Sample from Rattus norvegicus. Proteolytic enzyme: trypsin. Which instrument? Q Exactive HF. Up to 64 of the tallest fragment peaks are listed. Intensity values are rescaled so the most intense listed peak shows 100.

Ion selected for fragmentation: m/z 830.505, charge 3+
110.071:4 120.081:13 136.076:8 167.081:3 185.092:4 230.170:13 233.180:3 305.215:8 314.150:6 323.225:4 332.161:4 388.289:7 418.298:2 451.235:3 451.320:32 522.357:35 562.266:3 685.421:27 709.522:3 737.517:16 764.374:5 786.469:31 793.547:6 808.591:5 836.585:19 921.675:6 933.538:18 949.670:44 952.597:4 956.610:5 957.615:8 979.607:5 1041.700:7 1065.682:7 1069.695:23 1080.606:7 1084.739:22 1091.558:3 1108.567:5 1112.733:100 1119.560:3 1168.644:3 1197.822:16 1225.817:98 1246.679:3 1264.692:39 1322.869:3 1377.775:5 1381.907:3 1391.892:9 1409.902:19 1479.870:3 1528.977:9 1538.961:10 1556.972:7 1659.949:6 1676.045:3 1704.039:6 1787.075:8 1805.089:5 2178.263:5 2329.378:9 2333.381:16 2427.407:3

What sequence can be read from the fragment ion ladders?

For the precursor at m/z 830.505 in charge state 3+, the neutral mass is 2488.493 Da.

Reading the y ions from the C-terminus, with water plus a proton (19.018) as the start:
y1 451.320: +432.302 = K(+304.21)
y2 522.357: +71.037 = A
y3 685.421: +163.064 = Y
y4 786.469: +101.048 = T
y5 933.538: +147.069 = F
y6 1080.606: +147.068 = F
y8 1264.692: +184.086 = perhaps P + S (order unknown)
y9 1377.775: +113.083 = L/I
Last y -> MH+ (whole peptide): 1111.73 = a gap (residues unknown)

b series, read from the N-terminus, beginning at a proton (1.007):
b1 737.517: +736.510 = K(+304.21) with the terminal +304.21
b2 836.585: +99.068 = V
b3 949.670: +113.085 = L/I
b4 1112.733: +163.063 = Y
b5 1225.817: +113.084 = L/I
b6 1322.869: +97.052 = P
b7 1409.902: +87.033 = S
b8 1556.972: +147.070 = F
b9 1704.039: +147.067 = F
b10 1805.089: +101.050 = T
Going from the last b ion to the whole peptide (MH+ minus water): 666.40 = a gap (residues unknown)

[TMTpro]-K[TMTpro]VLYLPSFFTYAK[TMTpro] matches; calculated mass 2488.492 Da. Telling L from I takes more than these masses.

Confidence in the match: 0.99
Fragment matches: 120.08 imm. F | 136.08 imm. Y | 167.08 PS-H2O internal | 185.09 PS internal | 305.22 tag ion | 314.15 PSF-H2O internal | 332.16 PSF internal | 451.32 y1 | 522.36 y2 | 685.42 y3 | 709.52 a1 | 737.52 b1 | 786.47 y4 | 808.59 a2 | 836.59 b2 | 921.68 a3 | 933.54 y5 | 949.67 b3 | 1080.61 y6 | 1084.74 a4 | 1112.73 b4 | 1197.82 a5 | 1225.82 b5 | 1246.68 y8-H2O | 1264.69 y8 | 1322.87 b6 | 1377.78 y9 | 1381.91 a7 | 1391.89 b7-H2O | 1409.90 b7 | 1528.98 a8 | 1538.96 b8-H2O | 1556.97 b8 | 1676.05 a9 | 1704.04 b9 | 1787.08 b10-H2O | 1805.09 b10